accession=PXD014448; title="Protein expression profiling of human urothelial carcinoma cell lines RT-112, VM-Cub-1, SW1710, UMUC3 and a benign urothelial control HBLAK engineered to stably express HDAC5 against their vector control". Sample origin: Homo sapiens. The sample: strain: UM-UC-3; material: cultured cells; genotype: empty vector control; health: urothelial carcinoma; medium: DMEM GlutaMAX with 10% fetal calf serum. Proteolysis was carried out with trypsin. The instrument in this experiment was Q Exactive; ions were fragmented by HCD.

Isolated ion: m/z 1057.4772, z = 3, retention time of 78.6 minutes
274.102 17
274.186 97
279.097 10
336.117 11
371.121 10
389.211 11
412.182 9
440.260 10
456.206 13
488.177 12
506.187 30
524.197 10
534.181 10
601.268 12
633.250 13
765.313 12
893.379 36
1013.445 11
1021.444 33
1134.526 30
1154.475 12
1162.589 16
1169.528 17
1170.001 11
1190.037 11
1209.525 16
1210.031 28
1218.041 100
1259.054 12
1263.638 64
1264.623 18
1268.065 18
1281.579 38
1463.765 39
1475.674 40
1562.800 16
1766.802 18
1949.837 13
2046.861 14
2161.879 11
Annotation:
  274.19 y(2)
  279.10 b(2)
  336.12 b(3)
  389.21 y(3)
  412.18 int. PGEQ
  506.19 b(5)-H2O
  524.20 b(5)
  765.31 y(6)
  893.38 y(7)
  1021.44 y(8)
  1134.53 y(9)
  1169.53 y(19)²⁺
  1209.53 y(20)-NH3²⁺
  1210.03 y(20)-NH3²⁺ M+1
  1218.04 y(20)²⁺
  1259.05 y(21)-NH3²⁺
  1281.58 y(10)
  1475.67 y(11)
  1766.80 y(13)
  1949.84 y(15)-NH3
Shortlist:
* YDGSTIVPGEQGAEYQH[Carbamidomethyl]FIQQC[Carbamidomethyl]TDDVR - 90%
Calculated mass: 3169.4047 Da
Precursor mass error: +1.6 ppm
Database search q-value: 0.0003
Species: Homo sapiens
Order not fixed by the main ion series: Y1-D2, S4-T5, I6-V7, G9-E14, Y15-Q16, C22-D24, V26-R27